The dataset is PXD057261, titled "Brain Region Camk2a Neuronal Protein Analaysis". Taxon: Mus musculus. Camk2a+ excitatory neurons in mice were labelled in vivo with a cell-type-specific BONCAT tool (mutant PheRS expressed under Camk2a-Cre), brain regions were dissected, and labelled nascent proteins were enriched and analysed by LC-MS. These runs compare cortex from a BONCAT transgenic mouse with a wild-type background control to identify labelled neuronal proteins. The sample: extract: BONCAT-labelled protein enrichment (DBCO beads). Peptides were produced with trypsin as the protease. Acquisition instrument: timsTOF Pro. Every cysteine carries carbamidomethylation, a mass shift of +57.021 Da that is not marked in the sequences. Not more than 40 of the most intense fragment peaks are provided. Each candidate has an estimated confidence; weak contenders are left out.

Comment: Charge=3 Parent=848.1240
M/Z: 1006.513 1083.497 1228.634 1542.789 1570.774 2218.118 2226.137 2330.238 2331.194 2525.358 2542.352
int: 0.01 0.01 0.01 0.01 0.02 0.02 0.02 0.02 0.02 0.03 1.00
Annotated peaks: y20 (2330.238); b10 (1228.634); b13 (1570.774); b17++ (1006.513); b19 (2226.137); a13 (1542.789); parent (2542.352)
Candidate sequences:
1. VILDCERDKVNDIVDQVITIGK (prob. 0.60)
2. something unlisted (prob. 0.40)
Measured neutral mass: 2541.350 Da